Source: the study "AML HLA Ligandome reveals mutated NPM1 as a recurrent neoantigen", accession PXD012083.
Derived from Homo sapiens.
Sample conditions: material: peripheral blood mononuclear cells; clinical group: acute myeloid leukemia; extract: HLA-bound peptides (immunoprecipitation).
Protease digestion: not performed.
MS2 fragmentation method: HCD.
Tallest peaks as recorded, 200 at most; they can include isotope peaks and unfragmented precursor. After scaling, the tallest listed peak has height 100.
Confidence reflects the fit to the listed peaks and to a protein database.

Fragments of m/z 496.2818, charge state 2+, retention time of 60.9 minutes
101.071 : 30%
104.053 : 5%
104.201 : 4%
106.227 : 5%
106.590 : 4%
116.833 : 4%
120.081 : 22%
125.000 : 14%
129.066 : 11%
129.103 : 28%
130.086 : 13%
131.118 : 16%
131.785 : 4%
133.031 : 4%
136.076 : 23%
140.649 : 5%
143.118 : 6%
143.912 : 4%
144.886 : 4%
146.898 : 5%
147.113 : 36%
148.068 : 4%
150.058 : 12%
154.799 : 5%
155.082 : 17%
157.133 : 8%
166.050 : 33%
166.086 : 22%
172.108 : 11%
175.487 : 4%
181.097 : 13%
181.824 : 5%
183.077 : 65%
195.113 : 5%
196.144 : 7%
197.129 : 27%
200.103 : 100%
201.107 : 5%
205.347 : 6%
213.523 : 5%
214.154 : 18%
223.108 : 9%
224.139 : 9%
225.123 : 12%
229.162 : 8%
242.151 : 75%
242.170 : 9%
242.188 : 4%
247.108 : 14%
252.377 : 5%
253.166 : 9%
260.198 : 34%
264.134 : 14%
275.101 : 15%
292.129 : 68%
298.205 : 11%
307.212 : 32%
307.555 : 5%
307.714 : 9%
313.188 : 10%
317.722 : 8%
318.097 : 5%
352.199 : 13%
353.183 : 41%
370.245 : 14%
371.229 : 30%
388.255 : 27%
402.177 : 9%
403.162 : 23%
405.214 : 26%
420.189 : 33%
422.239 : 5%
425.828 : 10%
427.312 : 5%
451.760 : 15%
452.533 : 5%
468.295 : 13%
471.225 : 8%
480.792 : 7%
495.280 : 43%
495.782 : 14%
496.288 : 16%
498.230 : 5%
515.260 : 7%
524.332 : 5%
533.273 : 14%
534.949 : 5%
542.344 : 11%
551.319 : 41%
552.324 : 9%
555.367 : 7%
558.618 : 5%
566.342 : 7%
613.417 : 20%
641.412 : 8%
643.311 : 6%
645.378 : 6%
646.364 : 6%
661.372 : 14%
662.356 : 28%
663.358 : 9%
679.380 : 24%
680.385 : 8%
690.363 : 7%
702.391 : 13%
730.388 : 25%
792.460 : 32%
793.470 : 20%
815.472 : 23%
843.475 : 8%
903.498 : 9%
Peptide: QALQGAYLK (confidence 0.95)
Modifications: none; Monoisotopic mass: 990.5498 Da; Precursor mass error: -0.8 ppm; Matched intensity: 38%; Bonds covered: 5 of 8; Species: Homo sapiens; Measured neutral mass: 990.549 Da; Residues whose order the peaks leave open: Q1-A2, G5-Y7
Ion assignments: [(147.113, "y1"), (260.198, "y2"), (551.319, "y5"), (679.380, "y6"), (792.460, "y7"), (200.103, "b2"), (313.188, "b3"), (129.103, "y1-H2O"), (130.086, "y1-NH3"), (242.188, "y2-H2O"), (662.356, "y6-NH3"), (183.077, "b2-NH3"), (101.071, "a1"), (172.108, "a2"), (292.129, "int GAY"), (405.214, "int GAYL"), (420.189, "int QGAY"), (136.076, "Imm-Y"), (201.107, "b2 13C"), (552.324, "y5 13C"), (663.358, "y6-NH3 13C"), (680.385, "y6 13C"), (793.470, "y7 13C")]